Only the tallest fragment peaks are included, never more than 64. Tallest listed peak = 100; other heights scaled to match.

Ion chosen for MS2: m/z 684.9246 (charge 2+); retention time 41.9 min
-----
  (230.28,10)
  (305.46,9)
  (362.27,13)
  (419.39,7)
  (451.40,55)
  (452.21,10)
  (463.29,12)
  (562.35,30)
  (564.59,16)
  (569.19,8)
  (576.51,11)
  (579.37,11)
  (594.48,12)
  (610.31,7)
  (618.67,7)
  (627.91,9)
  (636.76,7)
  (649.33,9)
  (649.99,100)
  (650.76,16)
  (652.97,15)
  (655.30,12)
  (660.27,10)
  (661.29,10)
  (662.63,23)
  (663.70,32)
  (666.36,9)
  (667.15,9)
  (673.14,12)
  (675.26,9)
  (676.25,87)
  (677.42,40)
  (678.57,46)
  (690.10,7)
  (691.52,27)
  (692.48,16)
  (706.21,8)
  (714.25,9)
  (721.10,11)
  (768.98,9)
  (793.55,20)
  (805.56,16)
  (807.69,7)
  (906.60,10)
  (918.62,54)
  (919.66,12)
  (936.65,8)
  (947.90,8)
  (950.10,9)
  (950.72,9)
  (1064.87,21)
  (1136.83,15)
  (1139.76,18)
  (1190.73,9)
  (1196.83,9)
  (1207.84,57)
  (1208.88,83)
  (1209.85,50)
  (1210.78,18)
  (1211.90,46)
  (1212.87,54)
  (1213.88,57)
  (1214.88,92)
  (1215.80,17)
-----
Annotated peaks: 451.40: y1 | 564.59: y2 | 678.57: y3 | 793.55: y4 | 906.60: y5 | 362.27: b1 | 463.29: b2 | 576.51: b3 | 691.52: b4 | 805.56: b5 | 918.62: b6 | 676.25: precursor-H2O 2+ | 452.21: y1 M+1 | 692.48: b4 M+1 | 919.66: b6 M+1
Suggested sequence: (+304.21)-GTLDNLK(+304.21), probability 0.99
Chemical formula: C48[13C]14H107N11[15N]4O18
Precursor error: +5.6 ppm
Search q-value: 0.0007
Protein match: Protein ecdysoneless homolog (ECD, O95905)
Residues: 537-543
Taxon: Homo sapiens
Observed mass: 1367.835 Da

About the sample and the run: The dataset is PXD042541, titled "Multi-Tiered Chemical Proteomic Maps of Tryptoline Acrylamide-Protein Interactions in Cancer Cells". The origin of the sample is Homo sapiens. Sample details: strain: Ramos; material: cells. Peptides were generated by digestion with trypsin. Peptide fragmentation: CID. Low-resolution MS/MS; allow 0.5 m/z on fragment masses.